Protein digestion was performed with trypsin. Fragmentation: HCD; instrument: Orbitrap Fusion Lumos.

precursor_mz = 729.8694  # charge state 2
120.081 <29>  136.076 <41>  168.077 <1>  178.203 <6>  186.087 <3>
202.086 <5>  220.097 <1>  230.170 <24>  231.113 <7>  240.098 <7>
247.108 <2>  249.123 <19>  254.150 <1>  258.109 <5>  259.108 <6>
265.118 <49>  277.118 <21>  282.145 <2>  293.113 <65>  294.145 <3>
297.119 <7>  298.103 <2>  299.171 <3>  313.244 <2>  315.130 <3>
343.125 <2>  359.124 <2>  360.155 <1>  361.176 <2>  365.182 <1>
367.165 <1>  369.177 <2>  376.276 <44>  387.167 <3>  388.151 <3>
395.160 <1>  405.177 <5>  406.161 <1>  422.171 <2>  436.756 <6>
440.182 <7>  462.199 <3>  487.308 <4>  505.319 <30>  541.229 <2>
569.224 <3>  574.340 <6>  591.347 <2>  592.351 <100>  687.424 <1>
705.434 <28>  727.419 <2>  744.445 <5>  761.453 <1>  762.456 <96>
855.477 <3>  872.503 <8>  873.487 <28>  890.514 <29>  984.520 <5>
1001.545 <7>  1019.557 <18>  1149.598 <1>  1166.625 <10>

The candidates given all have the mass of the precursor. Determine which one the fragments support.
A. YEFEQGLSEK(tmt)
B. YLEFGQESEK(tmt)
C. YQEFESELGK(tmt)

YEFEQGLSEK(tmt), candidate A.

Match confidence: 99%
Fragment ions: immonium F (120.081), immonium Y (136.076), int(QG) (186.087), tag ion (230.170), int(EQ-H2O) (240.098), int(EF-CO) (249.123), int(EQ) (258.109), int(EF-H2O) (259.108), a2 (265.118), int(EF) (277.118), b2 (293.113), int(EQG-H2O) (297.119), int(QGL) (299.171), int(EQG) (315.130), y1 (376.276), int(FEQ-H2O) (387.167), int(EFE-H2O) (388.151), int(FEQ) (405.177), int(EFE) (406.161), b3-H2O (422.171), y6-H2O++ (436.756), b3 (440.182), int(FEQG) (462.199), y2-H2O (487.308), y2 (505.319), a4 (541.229), b4 (569.224), y3-H2O (574.340), y3 (592.351), y4-H2O (687.424), y4 (705.434), y5-H2O (744.445), y5 (762.456), y6-H2O (872.503), y6-NH3 (873.487), y6 (890.514), y7-H2O (1001.545), y7 (1019.557), y8-NH3 (1149.598), y8 (1166.625)